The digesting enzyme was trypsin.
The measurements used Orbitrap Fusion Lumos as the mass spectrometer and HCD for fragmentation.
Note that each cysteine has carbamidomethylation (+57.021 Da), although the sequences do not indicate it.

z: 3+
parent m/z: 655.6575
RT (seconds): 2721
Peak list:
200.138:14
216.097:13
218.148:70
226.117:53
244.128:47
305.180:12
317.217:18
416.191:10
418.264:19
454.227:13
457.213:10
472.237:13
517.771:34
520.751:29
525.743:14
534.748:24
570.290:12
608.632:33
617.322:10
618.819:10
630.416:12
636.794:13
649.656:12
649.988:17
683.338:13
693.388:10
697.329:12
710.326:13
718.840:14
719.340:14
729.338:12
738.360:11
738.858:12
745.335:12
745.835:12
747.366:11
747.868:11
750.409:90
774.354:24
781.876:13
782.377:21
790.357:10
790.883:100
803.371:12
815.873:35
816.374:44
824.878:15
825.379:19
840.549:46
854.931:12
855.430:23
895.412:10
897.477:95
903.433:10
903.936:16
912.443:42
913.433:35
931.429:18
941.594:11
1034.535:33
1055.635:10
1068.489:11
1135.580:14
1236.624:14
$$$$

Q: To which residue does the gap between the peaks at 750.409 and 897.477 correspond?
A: The gap comes to 147.068. The residue that fits is phenylalanine (F), residue mass 147.068.

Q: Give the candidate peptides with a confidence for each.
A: [Acetyl]-VDKSQETTHFGFQTVAK [99%]

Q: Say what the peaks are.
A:
  218.15 y(2)
  317.22 y(3)
  418.26 y(4)
  693.39 y(6)
  750.41 y(7)
  897.48 y(8)
  1034.54 y(9)
  517.77 y(9)²⁺
  1135.58 y(10)
  1236.62 y(11)
  618.82 y(11)²⁺
  683.34 y(12)²⁺
  747.37 y(13)²⁺
  790.88 y(14)²⁺
  854.93 y(15)²⁺
  570.29 y(15)³⁺
  912.44 y(16)²⁺
  608.63 y(16)³⁺
  472.24 b(4)
  729.34 b(6)
  931.43 b(8)
  1068.49 b(9)
  534.75 b(9)²⁺
  636.79 b(11)²⁺
  710.33 b(12)²⁺
  774.35 b(13)²⁺
  824.88 b(14)²⁺
  200.14 y(2)-H2O
  738.36 y(13)-H2O²⁺
  738.86 y(13)-NH3²⁺
  781.88 y(14)-H2O²⁺
  782.38 y(14)-NH3²⁺
  903.43 y(16)-H2O²⁺
  903.94 y(16)-NH3²⁺
  454.23 b(4)-H2O
  457.21 b(8)-H2O²⁺
  525.74 b(9)-H2O²⁺
  815.87 b(14)-H2O²⁺
  649.66 precursor-H2O³⁺
  649.99 precursor-NH3³⁺
  216.10 internal SQ
  244.13 internal DK
  747.87 y(13)²⁺ M+1
  816.37 b(14)-H2O²⁺ M+1
  825.38 b(14)²⁺ M+1
  855.43 y(15)²⁺ M+1